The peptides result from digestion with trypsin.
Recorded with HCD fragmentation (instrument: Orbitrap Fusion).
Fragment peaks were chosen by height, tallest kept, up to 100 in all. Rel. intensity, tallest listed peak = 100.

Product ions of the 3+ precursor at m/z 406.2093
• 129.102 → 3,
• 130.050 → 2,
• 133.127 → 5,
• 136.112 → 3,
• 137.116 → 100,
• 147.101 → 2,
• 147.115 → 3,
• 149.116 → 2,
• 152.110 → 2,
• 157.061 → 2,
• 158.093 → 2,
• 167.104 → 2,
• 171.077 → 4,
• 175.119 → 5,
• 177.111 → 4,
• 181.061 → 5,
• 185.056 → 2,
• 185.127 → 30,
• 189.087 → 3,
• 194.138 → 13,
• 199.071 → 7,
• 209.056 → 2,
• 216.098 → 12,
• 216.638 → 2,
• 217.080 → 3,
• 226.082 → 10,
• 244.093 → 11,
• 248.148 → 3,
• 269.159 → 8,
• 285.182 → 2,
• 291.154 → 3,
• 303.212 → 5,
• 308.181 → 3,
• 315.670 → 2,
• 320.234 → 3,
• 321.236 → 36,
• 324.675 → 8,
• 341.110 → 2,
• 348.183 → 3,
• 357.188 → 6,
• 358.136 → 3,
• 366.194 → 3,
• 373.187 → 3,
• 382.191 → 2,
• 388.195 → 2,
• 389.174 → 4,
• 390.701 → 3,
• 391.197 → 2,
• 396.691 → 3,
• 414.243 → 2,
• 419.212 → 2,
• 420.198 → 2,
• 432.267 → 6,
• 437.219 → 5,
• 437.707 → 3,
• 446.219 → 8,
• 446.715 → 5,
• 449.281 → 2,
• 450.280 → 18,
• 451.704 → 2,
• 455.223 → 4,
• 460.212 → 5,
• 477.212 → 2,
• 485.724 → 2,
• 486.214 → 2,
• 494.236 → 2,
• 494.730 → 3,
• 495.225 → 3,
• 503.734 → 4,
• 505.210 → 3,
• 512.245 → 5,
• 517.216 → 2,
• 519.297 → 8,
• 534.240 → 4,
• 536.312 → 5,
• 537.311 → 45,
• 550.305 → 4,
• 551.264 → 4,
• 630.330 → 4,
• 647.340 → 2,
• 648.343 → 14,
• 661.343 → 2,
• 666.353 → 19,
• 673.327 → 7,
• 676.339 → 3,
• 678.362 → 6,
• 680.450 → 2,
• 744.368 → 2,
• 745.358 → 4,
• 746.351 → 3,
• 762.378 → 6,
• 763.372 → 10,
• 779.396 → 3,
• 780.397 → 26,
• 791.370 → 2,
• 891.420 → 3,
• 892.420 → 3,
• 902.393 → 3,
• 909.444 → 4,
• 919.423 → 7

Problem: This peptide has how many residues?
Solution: 10 residues long.

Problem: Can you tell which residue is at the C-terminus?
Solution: Arginine, written R.

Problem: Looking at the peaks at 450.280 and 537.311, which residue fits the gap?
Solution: The residue mass of serine (S) is 87.032, which matches the gap of 87.031.

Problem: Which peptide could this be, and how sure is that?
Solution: GK(+8.01)NENESEK(+8.01)R(+10.01)
Estimated confidence: 0.99

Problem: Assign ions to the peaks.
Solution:
177.111  b2-NH3
185.127  y1
189.087  int(ES-CO)
194.138  b2
199.071  int(ES-H2O)
216.098  int(NE-CO)
216.638  y3-H2O++
217.080  int(ES)
226.082  int(NE-H2O)
244.093  int(NE)
269.159  y4++
291.154  b3-NH3
308.181  b3
321.236  y2
324.675  y5-H2O++
358.136  int(NEN)
382.191  y6-NH3++
390.701  y6++
419.212  b4-H2O
420.198  b4-NH3
432.267  y3-H2O
437.219  b4
446.219  y7-H2O++
450.280  y3
455.223  y7++
503.734  y8-NH3++
512.245  y8++
519.297  y4-H2O
534.240  b5-NH3
537.311  y4
551.264  b5
648.343  y5-H2O
666.353  y5
763.372  y6-NH3
780.397  y6
892.420  y7-NH3
909.444  y7

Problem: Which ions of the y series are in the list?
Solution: y1, y2, y3, y4, y5, y6, y7 and y8.